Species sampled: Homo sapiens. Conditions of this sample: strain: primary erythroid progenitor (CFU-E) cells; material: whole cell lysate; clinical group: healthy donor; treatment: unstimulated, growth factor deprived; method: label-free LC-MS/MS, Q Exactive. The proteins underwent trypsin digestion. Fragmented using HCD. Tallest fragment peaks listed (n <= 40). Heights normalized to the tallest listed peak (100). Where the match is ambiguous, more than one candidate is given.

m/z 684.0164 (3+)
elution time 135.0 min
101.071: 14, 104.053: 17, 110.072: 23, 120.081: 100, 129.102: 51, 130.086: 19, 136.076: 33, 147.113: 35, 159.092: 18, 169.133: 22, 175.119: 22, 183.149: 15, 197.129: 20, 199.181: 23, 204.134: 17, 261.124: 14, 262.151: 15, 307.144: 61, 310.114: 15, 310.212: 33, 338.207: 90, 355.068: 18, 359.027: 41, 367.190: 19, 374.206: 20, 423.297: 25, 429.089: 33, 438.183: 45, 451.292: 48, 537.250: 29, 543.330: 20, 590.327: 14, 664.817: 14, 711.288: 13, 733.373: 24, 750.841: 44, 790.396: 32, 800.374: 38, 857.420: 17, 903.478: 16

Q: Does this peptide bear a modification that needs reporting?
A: Yes, modified as follows: cyclisation to pyroglutamate on the N-terminus, carbamidomethylation on C9 and carbamidomethylation on C17.

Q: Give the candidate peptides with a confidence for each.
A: (pyro)-QLILVGDHC(cam)QLGPVVMC(cam)K, 99%

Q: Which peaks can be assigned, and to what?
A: 338.207 [b3], 307.144 [y2], 129.102 [y1-H2O], 451.292 [b4], 438.183 [y3], 750.841 [y13++], 800.374 [y14++], 147.113 [y1], 310.212 [a3], 790.396 [y7], 537.250 [y4], 423.297 [a4], 733.373 [y6], 110.072 [immonium H], 197.129 [a2], 367.190 [y6++], 130.086 [y1-NH3], 104.053 [immonium M], 903.478 [y8], 310.114 [internal-GDH], 101.071 [immonium Q], 664.817 [y11++]

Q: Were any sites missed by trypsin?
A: Zero missed sites.

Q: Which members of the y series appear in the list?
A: y1, y2, y3, y4, y6, y7, y8, y11, y13 and y14.

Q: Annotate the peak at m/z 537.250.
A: m/z 537.250 is labelled y4, which refers to the last 4 residues (VMCK), charge 1+.

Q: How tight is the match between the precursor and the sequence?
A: The computed m/z is 684.0143; the error is therefore +3.1 ppm.